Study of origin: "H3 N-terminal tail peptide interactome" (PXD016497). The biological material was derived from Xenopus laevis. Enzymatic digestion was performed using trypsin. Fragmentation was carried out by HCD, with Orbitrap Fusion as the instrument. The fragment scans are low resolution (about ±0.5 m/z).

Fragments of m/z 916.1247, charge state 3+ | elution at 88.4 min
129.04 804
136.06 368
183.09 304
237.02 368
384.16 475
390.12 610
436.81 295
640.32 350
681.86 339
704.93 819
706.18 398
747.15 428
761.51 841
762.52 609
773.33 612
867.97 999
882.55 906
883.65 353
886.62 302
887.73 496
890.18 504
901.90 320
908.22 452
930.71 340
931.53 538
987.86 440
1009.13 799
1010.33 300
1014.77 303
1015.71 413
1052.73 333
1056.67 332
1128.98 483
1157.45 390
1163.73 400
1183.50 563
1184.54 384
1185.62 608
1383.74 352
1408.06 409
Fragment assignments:
y2: 237.02
y3: 384.16
y6: 773.33
b11: 1183.50
b13²⁺: 704.93
b14²⁺: 761.51
b16²⁺: 882.55
b18²⁺: 987.86
b2-H2O: 183.09
y7 or b23³⁺: 886.62
immonium Y: 136.06
b11+i: 1184.54
Best candidate: EAHFVRTGGVEPQLLEPIPYEFM[+15.9949]A
Est. probability: 0.90
Modified residues: oxidation on M23
Molecular formula: C126H188N30O37S
Monoisotopic mass: 2745.3472 Da
Mass error: +1.8 ppm
Explained intensity: 33%
Order not fixed by the main ion series: E1-E11, P12-Q13, L15-E16, P17-I18, P19-E21, M23-A24